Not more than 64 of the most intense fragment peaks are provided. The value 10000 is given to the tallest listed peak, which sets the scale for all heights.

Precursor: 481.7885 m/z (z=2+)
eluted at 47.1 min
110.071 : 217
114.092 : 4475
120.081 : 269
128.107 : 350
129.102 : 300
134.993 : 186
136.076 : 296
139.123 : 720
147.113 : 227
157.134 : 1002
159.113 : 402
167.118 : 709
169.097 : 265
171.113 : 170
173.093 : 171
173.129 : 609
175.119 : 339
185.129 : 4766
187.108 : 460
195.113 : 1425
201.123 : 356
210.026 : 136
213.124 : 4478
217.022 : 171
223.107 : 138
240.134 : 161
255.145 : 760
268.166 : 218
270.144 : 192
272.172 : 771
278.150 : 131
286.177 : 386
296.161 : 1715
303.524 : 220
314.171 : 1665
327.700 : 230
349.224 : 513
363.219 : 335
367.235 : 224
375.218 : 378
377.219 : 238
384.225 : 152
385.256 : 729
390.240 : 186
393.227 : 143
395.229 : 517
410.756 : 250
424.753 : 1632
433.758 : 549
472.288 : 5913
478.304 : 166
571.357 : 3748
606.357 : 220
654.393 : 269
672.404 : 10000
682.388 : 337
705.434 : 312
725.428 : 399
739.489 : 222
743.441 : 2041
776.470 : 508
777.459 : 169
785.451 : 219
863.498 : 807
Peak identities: 120.081 F immonium, 129.102 y(1)-H2O, 147.113 y(1), 159.113 a(2), 169.097 b(2)-H2O, 187.108 b(2), 240.134 b(3)-H2O, 478.304 y(4), 606.357 y(5), 705.434 y(6), 776.470 y(7), 863.498 y(8)
Possible identities:
- VSAVQFALK (90%)
Mods: none | Mass error: +2.9 ppm | Bond coverage: 6 of 8 | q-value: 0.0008 | Protein: Carbon-nitrogen hydrolase family protein (KB449_11750, A0ABT6TFM4) | Location: 5-13 | Observed mass: 961.562 Da

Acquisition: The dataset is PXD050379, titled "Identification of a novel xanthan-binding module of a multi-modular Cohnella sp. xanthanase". Sample organism: Cohnella sp. Sample conditions: strain: 56 VKM B-36720; genome: JAZDQE000000000; material: culture supernatant (secretome); extract: in-gel tryptic digest. enzyme=trypsin. Which instrument and fragmentation? Q Exactive HF and HCD.